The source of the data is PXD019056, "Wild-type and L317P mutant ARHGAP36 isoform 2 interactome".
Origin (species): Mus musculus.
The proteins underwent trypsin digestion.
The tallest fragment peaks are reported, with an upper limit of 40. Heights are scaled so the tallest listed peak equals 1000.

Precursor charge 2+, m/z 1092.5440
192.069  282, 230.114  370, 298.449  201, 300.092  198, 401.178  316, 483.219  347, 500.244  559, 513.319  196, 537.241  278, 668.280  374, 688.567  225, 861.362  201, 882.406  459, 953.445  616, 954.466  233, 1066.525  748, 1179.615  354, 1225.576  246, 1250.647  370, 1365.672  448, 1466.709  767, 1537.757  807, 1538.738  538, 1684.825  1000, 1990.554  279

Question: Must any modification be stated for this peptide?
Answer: Yes. Mods: propionamide on C18.

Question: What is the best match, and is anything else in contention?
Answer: TQGNVFATDAILATLMSC[+71.0371]TR (prob. 99%)

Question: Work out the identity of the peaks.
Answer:
537.241 y4
668.280 y5 +M
882.406 y7 +TL
953.445 y8 +A
1066.525 y9 +L
1179.615 y10 +I
1250.647 y11 +A
1365.672 y12 +D
1466.709 y13 +T
1537.757 y14 +A
1684.825 y15 +F
230.114 b2 +TQ
401.178 b4 +GN
500.244 b5 +V
483.219 b5-NH3

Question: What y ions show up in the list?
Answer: y4, y5, y7, y8, y9, y10, y11, y12, y13, y14 and y15.

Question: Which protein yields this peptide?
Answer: Eukaryotic translation initiation factor 3 subunit D (Eif3d, O70194), residues 241 to 260.

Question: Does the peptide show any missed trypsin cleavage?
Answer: Zero.